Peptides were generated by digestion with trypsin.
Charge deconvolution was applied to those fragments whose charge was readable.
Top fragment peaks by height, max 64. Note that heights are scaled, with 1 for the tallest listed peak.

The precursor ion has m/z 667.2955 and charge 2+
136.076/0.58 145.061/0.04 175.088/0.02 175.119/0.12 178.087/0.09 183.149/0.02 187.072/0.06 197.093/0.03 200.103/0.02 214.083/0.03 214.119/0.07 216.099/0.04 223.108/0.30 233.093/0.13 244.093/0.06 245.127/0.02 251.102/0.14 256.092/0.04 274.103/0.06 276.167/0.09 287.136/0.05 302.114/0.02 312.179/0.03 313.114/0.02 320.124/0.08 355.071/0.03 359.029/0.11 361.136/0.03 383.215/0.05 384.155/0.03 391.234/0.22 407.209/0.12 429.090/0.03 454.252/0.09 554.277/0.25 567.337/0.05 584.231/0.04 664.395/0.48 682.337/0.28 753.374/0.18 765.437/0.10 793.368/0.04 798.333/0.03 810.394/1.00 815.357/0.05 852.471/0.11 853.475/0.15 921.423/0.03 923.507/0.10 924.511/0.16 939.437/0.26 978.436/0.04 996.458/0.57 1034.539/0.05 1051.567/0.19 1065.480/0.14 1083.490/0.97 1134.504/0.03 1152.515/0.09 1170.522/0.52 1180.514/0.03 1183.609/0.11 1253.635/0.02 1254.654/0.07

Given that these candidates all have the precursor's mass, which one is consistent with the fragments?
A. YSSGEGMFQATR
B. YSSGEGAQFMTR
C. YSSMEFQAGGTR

B, peptide YSSGEGAQFMTR.

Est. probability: 99%
Fragment ions:
- imm Y, 136.076
- SG internal, 145.061
- y1+, 175.119
- GE internal, 187.072
- AQ internal, 200.103
- a2+, 223.108
- b2-H2O+, 233.093
- GEG internal, 244.093
- b2+, 251.102
- SGE-H2O internal, 256.092
- SGE internal, 274.103
- y2+, 276.167
- b3-H2O+, 320.124
- SSGE internal, 361.136
- y3+, 407.209
- y4+, 554.277
- y5+, 682.337
- y6+, 753.374
- y7-NH3+, 793.368
- y7+, 810.394
- y8-H2O+, 921.423
- y8+, 939.437
- y9+, 996.458
- y10-H2O+, 1065.480
- y10+, 1083.490
- y11-H2O+, 1152.515
- y11+, 1170.522